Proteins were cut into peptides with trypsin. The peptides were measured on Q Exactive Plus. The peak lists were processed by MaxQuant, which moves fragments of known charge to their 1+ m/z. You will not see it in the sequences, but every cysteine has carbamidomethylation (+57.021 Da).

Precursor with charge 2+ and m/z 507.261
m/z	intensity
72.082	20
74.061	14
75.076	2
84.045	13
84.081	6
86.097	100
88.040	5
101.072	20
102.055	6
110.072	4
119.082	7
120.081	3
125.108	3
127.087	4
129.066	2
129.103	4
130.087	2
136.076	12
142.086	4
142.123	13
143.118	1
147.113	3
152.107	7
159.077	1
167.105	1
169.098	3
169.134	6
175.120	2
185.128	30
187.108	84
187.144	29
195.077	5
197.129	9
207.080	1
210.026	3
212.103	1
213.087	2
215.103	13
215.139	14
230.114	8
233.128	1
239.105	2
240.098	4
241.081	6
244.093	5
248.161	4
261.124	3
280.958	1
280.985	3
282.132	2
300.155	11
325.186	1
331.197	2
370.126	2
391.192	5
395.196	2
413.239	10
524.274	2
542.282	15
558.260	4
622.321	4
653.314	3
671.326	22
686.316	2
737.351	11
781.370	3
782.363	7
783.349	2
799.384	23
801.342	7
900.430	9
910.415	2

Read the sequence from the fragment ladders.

The precursor's neutral mass is 1012.507 Da, given m/z 507.261 and charge 2+.

y series, read from the C-terminus, starting from water plus a proton (19.018):
y1 185.128: +166.110 = R(+10.01)
y2 300.155: +115.027 = D
y3 413.239: +113.084 = L/I
y4 542.282: +129.043 = E
y5 671.326: +129.044 = E
y6 799.384: +128.058 = Q
y7 900.430: +101.046 = T
End of the y ladder to MH+: 113.08 = L/I

With a calculated mass of 1012.506 Da, LTQEEIDR[+10.0083] is the matched peptide. The ladders do not distinguish L from I.

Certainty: confident
Fragment assignments: 185.128 is y(1) | 300.155 is y(2) | 413.239 is y(3) | 542.282 is y(4) | 671.326 is y(5) | 799.384 is y(6) | 900.430 is y(7) | 215.139 is b(2) | 524.274 is y(4)-H2O | 653.314 is y(5)-H2O | 781.370 is y(6)-H2O | 782.363 is y(6)-NH3 | 391.192 is y(6)-H2O^2 | 197.129 is b(2)-H2O | 325.186 is b(3)-H2O | 187.144 is a(2) | 212.103 is int TQ-H2O | 230.114 is int TQ | 74.061 is immonium T | 84.045 is immonium E-H2O | 86.097 is immonium L/I | 88.040 is immonium D | 101.072 is immonium Q | 102.055 is immonium E